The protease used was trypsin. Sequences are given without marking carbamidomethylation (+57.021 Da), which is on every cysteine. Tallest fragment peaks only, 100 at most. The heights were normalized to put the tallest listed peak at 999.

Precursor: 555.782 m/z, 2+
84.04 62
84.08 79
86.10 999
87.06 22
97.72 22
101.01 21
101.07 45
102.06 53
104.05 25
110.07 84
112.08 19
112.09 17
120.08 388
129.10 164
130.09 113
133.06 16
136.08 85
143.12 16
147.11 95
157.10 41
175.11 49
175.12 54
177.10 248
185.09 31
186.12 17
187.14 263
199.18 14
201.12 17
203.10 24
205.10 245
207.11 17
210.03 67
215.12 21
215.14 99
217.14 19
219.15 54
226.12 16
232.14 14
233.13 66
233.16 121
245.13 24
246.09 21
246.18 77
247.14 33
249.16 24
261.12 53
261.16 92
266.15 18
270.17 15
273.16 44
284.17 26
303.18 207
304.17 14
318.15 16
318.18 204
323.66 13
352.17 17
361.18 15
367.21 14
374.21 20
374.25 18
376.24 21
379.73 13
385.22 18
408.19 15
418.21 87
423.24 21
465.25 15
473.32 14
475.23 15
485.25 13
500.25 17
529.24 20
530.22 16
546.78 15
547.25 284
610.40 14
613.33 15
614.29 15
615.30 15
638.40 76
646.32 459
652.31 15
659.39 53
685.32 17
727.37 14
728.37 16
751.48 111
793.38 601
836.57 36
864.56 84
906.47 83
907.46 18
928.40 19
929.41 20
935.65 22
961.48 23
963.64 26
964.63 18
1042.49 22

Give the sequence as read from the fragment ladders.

Precursor m/z 555.782, charge 2+, neutral mass 1109.549 Da.

From the C-terminus, the y series, with water plus one proton (19.018) as its origin:
y1 175.12: +156.10 = R
y2 232.14: +57.02 = G
y3 303.18: +71.04 = A
y4 418.21: +115.03 = D
y5 547.25: +129.04 = E
y6 646.32: +99.07 = V
y7 793.38: +147.06 = F
y8 906.47: +113.09 = L/I
The whole peptide (MH+) lies 204.09 above the last y ion, matching a gap (could be F + G, in either order)

The b ions, taken from the N-terminus, build up from a proton (1.007):
b2 205.10: +204.09 = a gap (could be F + G, in either order)
b3 318.18: +113.08 = L/I
b4 465.25: +147.07 = F

Combined: {204.09}LFVEDAGR. These steps give only the mass of each gap. L is written for L/I.

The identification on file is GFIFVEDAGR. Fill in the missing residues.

204.09 = GF (calculated 204.090)
The peptide's calculated mass is 1109.551 Da.

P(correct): 99%
Explained peaks:
* 84.04 = immonium E-18
* 86.10 = immonium L/I
* 102.06 = immonium E
* 112.09 = immonium R-17
* 120.08 = immonium F
* 175.12 = y1
* 177.10 = a2
* 205.10 = b2
* 215.12 = y2-17
* 219.15 = internal-FV-28
* 232.14 = y2
* 233.16 = internal-FI-28
* 247.14 = internal-FV
* 261.16 = internal-FI
* 303.18 = y3
* 318.18 = b3
* 323.66 = y6^2
* 418.21 = y4
* 465.25 = b4
* 529.24 = y5-18
* 530.22 = y5-17
* 546.78 = parent-18^2
* 547.25 = y5
* 646.32 = y6
* 793.38 = y7
* 906.47 = y8